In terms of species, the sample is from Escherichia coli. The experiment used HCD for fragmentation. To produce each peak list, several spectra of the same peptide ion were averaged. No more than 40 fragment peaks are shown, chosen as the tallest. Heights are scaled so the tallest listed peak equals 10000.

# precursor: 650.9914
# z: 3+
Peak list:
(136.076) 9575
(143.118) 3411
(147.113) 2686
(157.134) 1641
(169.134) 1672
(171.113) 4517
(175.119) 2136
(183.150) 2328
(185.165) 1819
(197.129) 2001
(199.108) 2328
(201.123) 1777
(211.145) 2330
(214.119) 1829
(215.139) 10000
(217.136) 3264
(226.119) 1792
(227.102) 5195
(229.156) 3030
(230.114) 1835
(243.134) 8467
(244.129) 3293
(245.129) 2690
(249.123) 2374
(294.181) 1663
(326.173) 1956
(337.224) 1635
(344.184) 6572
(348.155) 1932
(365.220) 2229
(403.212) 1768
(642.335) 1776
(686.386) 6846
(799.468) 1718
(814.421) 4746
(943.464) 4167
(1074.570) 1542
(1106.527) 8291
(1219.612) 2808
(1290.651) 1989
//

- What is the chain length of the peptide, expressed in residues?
  16 residues long.

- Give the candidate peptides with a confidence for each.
  LEFEAAAIYEYPEHLR
Match confidence: very strong

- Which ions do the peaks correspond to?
  136.076 -> imm Y, 175.119 -> y1, 199.108 -> int(PE-CO), 214.119 -> int(AAA), 215.139 -> a2, 227.102 -> int(PE), 243.134 -> b2, 348.155 -> int(FEA), 814.421 -> y6, 943.464 -> y7, 1106.527 -> y8, 1219.612 -> y9, 1290.651 -> y10

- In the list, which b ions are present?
  b2.

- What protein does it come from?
  Excinuclease cho (cho, P76213), residues 10 to 25.

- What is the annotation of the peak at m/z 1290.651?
  For m/z 1290.651, the assignment is y10: the last 10 residues (AIYEYPEHLR), charge 1+.

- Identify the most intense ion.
  Ion: a2. m/z: 215.139. Corresponds to the first 2 residues (LE), charge 1+, minus CO.